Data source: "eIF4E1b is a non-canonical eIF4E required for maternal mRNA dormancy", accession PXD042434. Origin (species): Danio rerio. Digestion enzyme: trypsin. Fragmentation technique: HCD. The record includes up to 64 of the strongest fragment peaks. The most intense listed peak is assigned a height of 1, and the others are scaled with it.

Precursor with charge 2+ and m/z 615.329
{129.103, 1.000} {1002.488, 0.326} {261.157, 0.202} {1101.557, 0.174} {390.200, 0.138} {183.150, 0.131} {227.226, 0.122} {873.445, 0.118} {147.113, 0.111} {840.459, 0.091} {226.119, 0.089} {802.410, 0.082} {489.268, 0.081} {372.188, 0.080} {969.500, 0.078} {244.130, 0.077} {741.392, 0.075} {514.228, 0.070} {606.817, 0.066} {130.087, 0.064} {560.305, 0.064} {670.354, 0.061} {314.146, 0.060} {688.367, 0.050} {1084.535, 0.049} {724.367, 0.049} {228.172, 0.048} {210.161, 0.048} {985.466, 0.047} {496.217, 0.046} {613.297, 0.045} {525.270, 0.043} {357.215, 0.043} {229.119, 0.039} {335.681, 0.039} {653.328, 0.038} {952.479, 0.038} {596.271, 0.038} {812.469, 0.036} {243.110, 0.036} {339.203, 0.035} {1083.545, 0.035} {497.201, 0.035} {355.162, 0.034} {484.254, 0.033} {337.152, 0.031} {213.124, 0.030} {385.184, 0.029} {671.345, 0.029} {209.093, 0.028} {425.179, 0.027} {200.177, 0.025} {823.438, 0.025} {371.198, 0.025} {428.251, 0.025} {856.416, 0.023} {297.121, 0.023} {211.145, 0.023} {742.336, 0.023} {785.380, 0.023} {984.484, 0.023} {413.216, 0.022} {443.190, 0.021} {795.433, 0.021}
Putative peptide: KVEANQAVENK
Confidence: 0.99
Modified residues: none
Share of listed intensity explained: 82%
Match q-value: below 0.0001
From protein: S100 calcium-binding protein U (s100u, A5WW31)
Protein's organism: Danio rerio
Stretches of unproven order: none
Fragment ions: y_1-H2O at 129.103, y_9 at 1002.488, y_2 at 261.157, y_10 at 1101.557, y_3 at 390.200, y_8 at 873.445, y_1 at 147.113, b_8 at 840.459, y_7 at 802.410, y_4 at 489.268, y_3-H2O at 372.188, b_9 at 969.500, y_2-NH3 at 244.130, b_7 at 741.392, precursor-NH3++ at 606.817, y_1-NH3 at 130.087, y_5 at 560.305, b_6 at 670.354, internal-ANQ at 314.146, y_6 at 688.367, y_10-NH3 at 1084.535, b_7-NH3 at 724.367, b_2 at 228.172, b_2-H2O at 210.161, y_9-NH3 at 985.466, b_5-NH3 at 525.270, b_3 at 357.215, internal-VE at 229.119, b_6++ at 335.681, b_6-NH3 at 653.328, b_9-NH3 at 952.479, a_8 at 812.469, internal-NQ at 243.110, b_3-H2O at 339.203, b_10 at 1083.545, internal-ANQA at 385.184, a_2 at 200.177, b_8-NH3 at 823.438, b_7++ at 371.198, b_4 at 428.251, y_8-NH3 at 856.416, b_2-NH3 at 211.145, y_7-NH3 at 785.380, y_9-H2O at 984.484, internal-NQAV at 413.216, internal-EANQ at 443.190